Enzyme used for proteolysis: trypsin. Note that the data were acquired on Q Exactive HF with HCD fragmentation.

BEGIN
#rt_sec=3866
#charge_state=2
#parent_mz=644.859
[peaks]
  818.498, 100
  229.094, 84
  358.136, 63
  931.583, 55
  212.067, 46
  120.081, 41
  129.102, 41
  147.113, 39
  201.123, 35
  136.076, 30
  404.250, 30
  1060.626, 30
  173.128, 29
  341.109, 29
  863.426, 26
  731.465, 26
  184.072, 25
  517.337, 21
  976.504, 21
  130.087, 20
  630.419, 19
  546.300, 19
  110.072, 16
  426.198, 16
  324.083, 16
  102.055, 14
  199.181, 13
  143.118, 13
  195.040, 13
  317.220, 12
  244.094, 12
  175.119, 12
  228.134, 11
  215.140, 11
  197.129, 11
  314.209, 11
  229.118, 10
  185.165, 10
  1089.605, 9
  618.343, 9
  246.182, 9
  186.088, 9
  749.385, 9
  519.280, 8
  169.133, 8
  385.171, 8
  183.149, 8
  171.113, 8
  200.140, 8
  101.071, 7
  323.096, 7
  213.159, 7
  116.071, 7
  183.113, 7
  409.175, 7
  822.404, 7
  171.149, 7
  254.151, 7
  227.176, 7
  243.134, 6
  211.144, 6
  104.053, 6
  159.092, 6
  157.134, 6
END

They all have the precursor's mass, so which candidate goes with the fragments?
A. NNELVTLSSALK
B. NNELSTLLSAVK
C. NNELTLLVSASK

Selected: B, NNELSTLLSAVK. Matched b and y ions: 6 for A, 12 for B and 6 for C.

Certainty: secure, 99%
Identified fragments: 102.055 [Imm-E] | 129.102 [y1-H2O] | 130.087 [y1-NH3] | 143.118 [internal AV-CO] | 147.113 [y1] | 171.113 [internal AV] | 197.129 [internal TL-H2O] | 199.181 [internal LL-CO] | 212.067 [b2-NH3] | 215.140 [internal TL] | 227.176 [internal LL] | 229.094 [b2] | 243.134 [internal EL] | 244.094 [internal NE] | 246.182 [y2] | 317.220 [y3] | 341.109 [b3-NH3] | 358.136 [b3] | 404.250 [y4] | 517.337 [y5] | 630.419 [y6] | 731.465 [y7] | 818.498 [y8] | 931.583 [y9] | 1060.626 [y10]
Apparently also in the isolation window: SLILNMVEGVSK, charge 2, m/z 645.36; its peaks: 201.123 [b2] | 314.209 [b3] | 519.280 [y5] | 618.343 [y6] | 749.385 [y7] | 863.426 [y8] | 1089.605 [y10]